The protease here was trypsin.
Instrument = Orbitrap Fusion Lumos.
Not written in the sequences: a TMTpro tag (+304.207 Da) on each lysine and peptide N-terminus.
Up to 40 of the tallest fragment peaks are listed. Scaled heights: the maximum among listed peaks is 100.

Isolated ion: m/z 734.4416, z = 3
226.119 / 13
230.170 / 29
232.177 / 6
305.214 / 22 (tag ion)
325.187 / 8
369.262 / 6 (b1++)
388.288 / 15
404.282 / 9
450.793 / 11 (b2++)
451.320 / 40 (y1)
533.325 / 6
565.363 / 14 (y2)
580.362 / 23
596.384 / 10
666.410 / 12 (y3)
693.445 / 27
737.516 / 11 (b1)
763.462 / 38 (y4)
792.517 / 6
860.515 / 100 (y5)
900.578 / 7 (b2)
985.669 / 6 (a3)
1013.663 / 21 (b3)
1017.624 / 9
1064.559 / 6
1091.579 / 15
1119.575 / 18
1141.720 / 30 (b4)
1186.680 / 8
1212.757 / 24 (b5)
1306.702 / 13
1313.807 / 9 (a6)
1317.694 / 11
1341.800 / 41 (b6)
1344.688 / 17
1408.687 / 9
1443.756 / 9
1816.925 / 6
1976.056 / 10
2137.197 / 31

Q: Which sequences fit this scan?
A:
* KYIQAEPPTNK, secure, 99%